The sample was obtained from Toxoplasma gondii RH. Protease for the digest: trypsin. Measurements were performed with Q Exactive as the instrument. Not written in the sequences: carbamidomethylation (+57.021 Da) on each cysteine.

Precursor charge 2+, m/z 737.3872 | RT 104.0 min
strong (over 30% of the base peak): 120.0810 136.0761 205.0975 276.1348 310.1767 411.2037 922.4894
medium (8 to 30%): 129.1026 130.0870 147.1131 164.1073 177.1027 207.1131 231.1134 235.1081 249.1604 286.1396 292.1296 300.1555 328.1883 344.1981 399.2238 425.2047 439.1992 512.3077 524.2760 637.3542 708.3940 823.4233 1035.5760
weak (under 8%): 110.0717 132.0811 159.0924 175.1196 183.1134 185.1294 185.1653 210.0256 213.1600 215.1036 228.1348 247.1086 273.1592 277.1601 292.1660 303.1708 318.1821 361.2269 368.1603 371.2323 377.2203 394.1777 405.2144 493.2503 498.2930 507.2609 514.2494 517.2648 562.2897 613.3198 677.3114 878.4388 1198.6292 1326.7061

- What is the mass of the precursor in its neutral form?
  Using (m/z − 1.00728) × 2, the mass is 1472.760 Da.

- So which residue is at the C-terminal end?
  K, that is, lysine.

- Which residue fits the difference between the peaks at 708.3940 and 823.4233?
  The two peaks differ by 115.0293; this matches aspartate (D), residue mass 115.0269.

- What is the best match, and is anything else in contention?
  FGAYIVDALVDYK
Confidence in the match: 0.99

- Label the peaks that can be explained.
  {"F immonium": 120.0810, "y1-18": 129.1026, "y1-17": 130.0870, "Y immonium": 136.0761, "y1": 147.1131, "a2": 177.1027, "internal AL": 185.1294, "internal IV-28": 185.1653, "b2": 205.0975, "internal AY-28": 207.1131, "internal IV": 213.1600, "internal VD": 215.1036, "internal AY": 235.1081, "b3": 276.1348, "internal VDA": 286.1396, "internal GAY": 292.1296, "y2-18": 292.1660, "internal DAL": 300.1555, "y2": 310.1767, "internal IVD": 328.1883, "internal IVDA": 399.2238, "internal GAYI": 405.2144, "a4": 411.2037, "y3": 425.2047, "b4": 439.1992, "y4": 524.2760, "y5": 637.3542, "y6": 708.3940, "y7": 823.4233, "y8": 922.4894, "y9": 1035.5760, "y10": 1198.6292, "y12": 1326.7061}

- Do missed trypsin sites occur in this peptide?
  No site was missed.

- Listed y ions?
  y1, y2, y3, y4, y5, y6, y7, y8, y9, y10 and y12.

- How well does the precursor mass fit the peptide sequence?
  Error in ppm: +3.2 (calculated m/z 737.3848).

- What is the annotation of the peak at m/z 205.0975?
  That's b2 at m/z 205.0975, in other words the first 2 residues (FG), charge 1+.